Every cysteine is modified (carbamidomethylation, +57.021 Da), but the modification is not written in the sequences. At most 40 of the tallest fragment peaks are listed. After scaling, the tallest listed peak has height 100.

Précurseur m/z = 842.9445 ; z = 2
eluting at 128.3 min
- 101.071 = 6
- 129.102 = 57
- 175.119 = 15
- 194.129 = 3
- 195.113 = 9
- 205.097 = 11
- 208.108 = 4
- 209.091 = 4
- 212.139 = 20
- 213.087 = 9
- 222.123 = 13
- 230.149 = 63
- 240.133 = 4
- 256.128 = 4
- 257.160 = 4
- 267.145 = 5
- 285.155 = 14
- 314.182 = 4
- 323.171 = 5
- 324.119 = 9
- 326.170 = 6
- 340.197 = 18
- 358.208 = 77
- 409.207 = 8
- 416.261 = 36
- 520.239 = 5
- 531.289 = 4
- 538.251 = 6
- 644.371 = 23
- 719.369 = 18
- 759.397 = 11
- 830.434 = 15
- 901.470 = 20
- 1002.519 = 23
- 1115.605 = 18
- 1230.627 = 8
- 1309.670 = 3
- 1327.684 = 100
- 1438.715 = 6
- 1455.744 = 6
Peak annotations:
175.119,y1
416.261,y4
531.289,y5
644.371,y6
759.397,y7
830.434,y8
901.470,y9
1002.519,y10
1115.605,y11
1230.627,y12
1327.684,y13
1455.744,y14
230.149,b2
358.208,b3
257.160,y2-17
1309.670,y13-18
1438.715,y14-17
719.369,y14-18^2
212.139,b2-18
340.197,b3-18
213.087,int PD
326.170,int PDL
101.071,imm(Q)
Peptide candidates:
1. TKQPDLTAADLDAAVR (firm)
PTMs: none; Mass error: -2.8 ppm; From protein: Large ribosomal subunit protein uL11 (rplK, Q7WRE3); Order taken from the database: T1-K2, A13-V15

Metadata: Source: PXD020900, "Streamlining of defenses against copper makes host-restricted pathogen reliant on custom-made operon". The sample was prepared from Bordetella bronchiseptica. Conditions of this sample: material: cells; medium: Stainer-Scholte medium. The protease used was trypsin. Measurements were performed with Q Exactive as the instrument.